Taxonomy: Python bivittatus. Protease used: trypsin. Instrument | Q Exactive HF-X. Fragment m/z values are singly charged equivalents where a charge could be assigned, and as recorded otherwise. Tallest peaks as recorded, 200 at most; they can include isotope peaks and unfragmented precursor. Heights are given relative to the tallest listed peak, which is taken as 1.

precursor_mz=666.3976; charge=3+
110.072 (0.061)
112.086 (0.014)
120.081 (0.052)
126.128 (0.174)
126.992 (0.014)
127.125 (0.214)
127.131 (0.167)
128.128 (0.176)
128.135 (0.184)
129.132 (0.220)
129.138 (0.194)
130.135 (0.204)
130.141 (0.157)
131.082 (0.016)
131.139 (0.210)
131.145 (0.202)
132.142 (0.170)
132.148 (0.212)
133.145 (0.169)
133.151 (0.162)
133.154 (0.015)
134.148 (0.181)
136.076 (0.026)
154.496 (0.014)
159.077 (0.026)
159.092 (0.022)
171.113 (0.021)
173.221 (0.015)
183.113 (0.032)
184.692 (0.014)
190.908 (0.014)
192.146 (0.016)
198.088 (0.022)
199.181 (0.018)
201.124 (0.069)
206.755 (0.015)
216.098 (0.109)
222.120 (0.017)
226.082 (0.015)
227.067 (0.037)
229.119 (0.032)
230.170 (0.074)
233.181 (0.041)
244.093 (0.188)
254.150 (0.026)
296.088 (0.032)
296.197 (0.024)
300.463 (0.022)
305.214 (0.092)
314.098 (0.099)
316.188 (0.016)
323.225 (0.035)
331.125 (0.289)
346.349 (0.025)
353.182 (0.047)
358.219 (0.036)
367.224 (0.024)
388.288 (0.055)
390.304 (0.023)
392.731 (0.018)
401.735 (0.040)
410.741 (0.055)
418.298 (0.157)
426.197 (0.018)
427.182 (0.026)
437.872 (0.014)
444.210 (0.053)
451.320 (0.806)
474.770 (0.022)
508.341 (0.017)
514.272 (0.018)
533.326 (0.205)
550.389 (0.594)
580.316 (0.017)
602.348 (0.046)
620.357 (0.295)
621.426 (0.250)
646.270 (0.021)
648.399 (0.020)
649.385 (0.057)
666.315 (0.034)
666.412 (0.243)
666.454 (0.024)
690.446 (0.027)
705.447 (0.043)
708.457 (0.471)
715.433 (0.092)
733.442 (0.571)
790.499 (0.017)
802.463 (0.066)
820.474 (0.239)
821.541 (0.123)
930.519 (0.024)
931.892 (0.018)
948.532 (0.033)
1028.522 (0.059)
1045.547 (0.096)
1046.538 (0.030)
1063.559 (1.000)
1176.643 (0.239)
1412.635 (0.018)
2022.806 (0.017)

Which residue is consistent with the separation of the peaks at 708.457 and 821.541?
Peak-to-peak difference 113.084; matches leucine or isoleucine (L/I), residue mass 113.084.

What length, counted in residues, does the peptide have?
Peptide length = 13 residues.

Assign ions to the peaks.
451.32: y1 +K(+304.21), 550.39: y2 +V, 621.43: y3 +A, 708.46: y4 +S, 821.54: y5 +L, 418.30: b1 +(+304.21)-L, 533.33: b2 +N(+0.98), 620.36: b3 +S, 733.44: b4 +L, 820.47: b5 +S, 948.53: b6 +Q, 1063.56: b7 +D, 1176.64: b8 +L, 690.45: y4-H2O, 602.35: b3-H2O, 715.43: b4-H2O, 802.46: b5-H2O, 930.52: b6-H2O, 1045.55: b7-H2O, 390.30: a1, 705.45: a4, 131.08: SA-CO internal, 159.08: SA internal, 171.11: AV internal, 183.11: SL-H2O internal, 198.09: SQ-H2O internal, 201.12: SL internal, 216.10: SQ internal, 229.12: DL internal, 244.09: QD internal, 331.13: SQD internal, 444.21: LSQD internal, 305.21: tag ion, 126.13: reporter ion, 127.13: reporter ion, 127.13: reporter ion, 128.13: reporter ion, 128.14: reporter ion, 129.13: reporter ion, 129.14: reporter ion, 130.14: reporter ion, 130.14: reporter ion, 131.14: reporter ion, 131.15: reporter ion, 132.14: reporter ion, 132.15: reporter ion, 133.15: reporter ion, 133.15: reporter ion, 133.15: reporter ion, 134.15: reporter ion

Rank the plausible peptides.
(+304.21)-LN(+0.98)SLSQDLLSAVK(+304.21)
Confidence in the match: 99%
Not ruled out: none found

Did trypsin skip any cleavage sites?
No, none.

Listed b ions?
b1, b2, b3, b4, b5, b6, b7 and b8.

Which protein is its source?
Dystrophin-like (LOC103062955, A0A9F5MVI1), residues 498 to 510.